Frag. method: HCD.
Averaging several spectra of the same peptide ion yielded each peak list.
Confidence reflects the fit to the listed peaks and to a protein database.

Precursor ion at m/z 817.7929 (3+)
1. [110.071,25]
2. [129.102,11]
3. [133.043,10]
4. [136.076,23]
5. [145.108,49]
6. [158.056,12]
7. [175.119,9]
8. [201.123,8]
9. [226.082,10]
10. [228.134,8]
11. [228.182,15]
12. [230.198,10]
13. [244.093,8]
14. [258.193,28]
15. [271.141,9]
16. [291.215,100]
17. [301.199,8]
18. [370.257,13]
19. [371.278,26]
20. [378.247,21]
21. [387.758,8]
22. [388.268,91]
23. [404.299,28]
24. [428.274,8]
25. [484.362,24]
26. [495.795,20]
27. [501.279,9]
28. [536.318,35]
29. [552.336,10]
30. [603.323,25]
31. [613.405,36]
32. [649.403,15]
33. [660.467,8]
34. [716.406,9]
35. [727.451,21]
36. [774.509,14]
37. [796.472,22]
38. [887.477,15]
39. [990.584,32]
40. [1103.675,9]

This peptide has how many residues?
17 amino acid residues.

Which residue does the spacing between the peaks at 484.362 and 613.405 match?
The distance between the peaks is 129.043, which fits the residue mass of glutamate (E), 129.043.

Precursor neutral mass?
M = (m/z − 1.00728) × 3 = 2450.357 Da.

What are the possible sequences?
{"(+144.10)-LILENC(+57.02)FSNLISENK(+144.10)PK(+144.10)": 0.99}

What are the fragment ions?
Imm-C(cam) = 133.04; intact tag = 145.11; internal IS = 201.12; internal EN-H2O = 226.08; internal NL = 228.13; a1+ = 230.20; internal EN = 244.09; b1+ = 258.19; y1+ = 291.22; y2-H2O+ = 370.26; b2+ = 371.28; y4++ = 387.76; y2+ = 388.27; b3+ = 484.36; y6++ = 495.80; y7++ = 552.34; internal SENK(+144.10) = 603.32; b4+ = 613.41; y3+ = 660.47; b5+ = 727.45; y4+ = 774.51; b6+ = 887.48; y6+ = 990.58; y7+ = 1103.68

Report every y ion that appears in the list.
y1, y2, y3, y4, y6 and y7.

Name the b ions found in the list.
b1, b2, b3, b4, b5 and b6.

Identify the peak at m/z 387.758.
m/z 387.758 is labelled y4++, which refers to the last 4 residues (NKPK), charge 2+.